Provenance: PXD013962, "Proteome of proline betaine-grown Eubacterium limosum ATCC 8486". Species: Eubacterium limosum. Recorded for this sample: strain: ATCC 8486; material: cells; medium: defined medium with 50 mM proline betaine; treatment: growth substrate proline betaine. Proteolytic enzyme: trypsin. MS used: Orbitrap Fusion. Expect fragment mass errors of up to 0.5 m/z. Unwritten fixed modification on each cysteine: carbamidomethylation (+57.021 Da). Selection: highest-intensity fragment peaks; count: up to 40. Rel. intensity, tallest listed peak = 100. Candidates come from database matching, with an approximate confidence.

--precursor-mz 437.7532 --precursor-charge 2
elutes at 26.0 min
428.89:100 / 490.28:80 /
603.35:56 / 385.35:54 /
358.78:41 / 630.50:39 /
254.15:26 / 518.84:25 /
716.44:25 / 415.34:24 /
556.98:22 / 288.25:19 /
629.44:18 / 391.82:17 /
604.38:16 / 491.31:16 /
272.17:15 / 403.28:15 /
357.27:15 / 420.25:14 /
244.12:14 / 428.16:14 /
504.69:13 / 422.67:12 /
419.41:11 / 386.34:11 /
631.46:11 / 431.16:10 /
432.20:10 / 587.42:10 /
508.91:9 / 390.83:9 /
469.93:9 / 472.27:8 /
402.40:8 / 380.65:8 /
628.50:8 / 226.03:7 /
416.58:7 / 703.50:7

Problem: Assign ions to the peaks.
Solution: 288.25 [y2+ +IR], 403.28 [y3+ +D], 490.28 [y4+ +S], 603.35 [y5+ +L], 716.44 [y6+ +L], 358.78 [y6++], 402.40 [y7++ +S], 272.17 [b3+ +ASL], 385.35 [b4+ +L], 472.27 [b5+ +S], 587.42 [b6+ +D], 254.15 [b3-H2O+], 244.12 [a3+], 357.27 [a4+], 428.89 [prec-H2O++], 386.34 [b4+ M+1], 491.31 [y4+ M+1], 604.38 [y5+ M+1]

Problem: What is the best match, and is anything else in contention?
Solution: ASLLSDIR (99%)

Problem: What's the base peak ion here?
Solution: The m/z 428.89 peak is prec-H2O++, meaning the whole peptide after loss of water.